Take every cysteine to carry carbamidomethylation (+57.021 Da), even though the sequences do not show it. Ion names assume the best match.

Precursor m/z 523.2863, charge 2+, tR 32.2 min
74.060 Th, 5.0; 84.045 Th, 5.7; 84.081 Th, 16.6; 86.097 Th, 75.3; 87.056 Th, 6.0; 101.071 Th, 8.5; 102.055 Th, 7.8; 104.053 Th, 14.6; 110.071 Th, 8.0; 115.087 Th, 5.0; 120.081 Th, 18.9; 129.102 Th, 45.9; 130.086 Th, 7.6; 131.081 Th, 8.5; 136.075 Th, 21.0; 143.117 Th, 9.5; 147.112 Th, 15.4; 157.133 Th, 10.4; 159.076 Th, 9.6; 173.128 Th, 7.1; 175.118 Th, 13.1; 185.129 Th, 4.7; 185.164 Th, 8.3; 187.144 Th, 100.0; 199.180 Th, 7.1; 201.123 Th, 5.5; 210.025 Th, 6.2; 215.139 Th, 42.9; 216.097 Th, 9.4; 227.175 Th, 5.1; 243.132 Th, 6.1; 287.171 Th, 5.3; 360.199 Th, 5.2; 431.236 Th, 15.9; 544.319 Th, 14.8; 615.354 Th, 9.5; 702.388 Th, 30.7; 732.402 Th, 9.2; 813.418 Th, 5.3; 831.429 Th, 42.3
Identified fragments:
ion	m/z
y1 +R	175.118
y3 +NA	360.199
y4 +A	431.236
y5 +I	544.319
y6 +A	615.354
y7 +S	702.388
y8 +E	831.429
b2 +TL	215.139
y8-H2O	813.418
a1	74.060
a2	187.144
internal SA-CO	131.081
internal AI-CO	157.133
internal SA	159.076
internal AI	185.129
internal LE	243.132
immonium E-H2O	84.045
immonium L/I	86.097
immonium N	87.056
immonium E	102.055
Rank 1: TLESAIANAR (confident, 99%)
Chemical formula: C43H76N14O16; Calculated mass: 1044.5564 Da; Precursor error: +1.6 ppm; Explained intensity: 64%; Backbone bonds with an ion: 7 of 9

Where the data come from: Proteolysis was carried out with trypsin.